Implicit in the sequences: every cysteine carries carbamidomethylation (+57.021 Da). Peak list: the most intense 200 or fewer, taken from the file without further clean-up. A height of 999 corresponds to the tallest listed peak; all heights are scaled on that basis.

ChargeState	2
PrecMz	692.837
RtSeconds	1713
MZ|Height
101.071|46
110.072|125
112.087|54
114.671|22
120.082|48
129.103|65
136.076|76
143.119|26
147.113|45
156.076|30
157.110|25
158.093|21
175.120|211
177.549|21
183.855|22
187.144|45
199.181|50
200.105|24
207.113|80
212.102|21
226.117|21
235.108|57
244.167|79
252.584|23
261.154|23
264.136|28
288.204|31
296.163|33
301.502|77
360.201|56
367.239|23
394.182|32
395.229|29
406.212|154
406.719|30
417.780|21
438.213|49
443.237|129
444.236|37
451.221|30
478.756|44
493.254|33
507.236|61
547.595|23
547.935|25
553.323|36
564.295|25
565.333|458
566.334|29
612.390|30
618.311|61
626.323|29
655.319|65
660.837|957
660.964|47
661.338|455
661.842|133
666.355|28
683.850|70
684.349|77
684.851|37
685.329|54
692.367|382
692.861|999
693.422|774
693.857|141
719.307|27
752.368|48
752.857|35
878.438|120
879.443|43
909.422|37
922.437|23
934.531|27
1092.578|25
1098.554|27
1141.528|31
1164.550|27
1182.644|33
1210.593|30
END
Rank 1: (-17.03)-QIAVDRPDM(+15.99)QGR, 0.99
Mods: cyclisation to pyroglutamate on the N-terminus and oxidation on M9
Cleavages seen: 7 of 11
Protein: ATP-dependent zinc metalloprotease FtsH (ftsH, A0ABY6I9C2)
Precursor neutral mass: 1383.659 Da
Annotation:
660.837: parent-CH4SO++
661.338: parent-CH4SO++ 13C
175.120: y1
406.212: y7-CH4SO++
661.842: parent-CH4SO++ 13C2
443.237: y4-CH4SO
878.438: b8
207.113: b2-H2O
655.319: y6-CH4SO
507.236: y4
360.201: y3
112.087: immonium R-NH3
438.213: y7++
101.071: immonium Q
879.443: b8 13C
444.236: y4-CH4SO 13C
296.163: b3
395.229: b4
666.355: b6
719.307: y6
157.110: y1-H2O
158.093: y1-NH3

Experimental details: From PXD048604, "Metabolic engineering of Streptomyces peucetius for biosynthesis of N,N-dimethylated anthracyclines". Species: Streptomyces peucetius subsp. caesius. The proteins had been digested by trypsin. Setup: Q Exactive HF, HCD.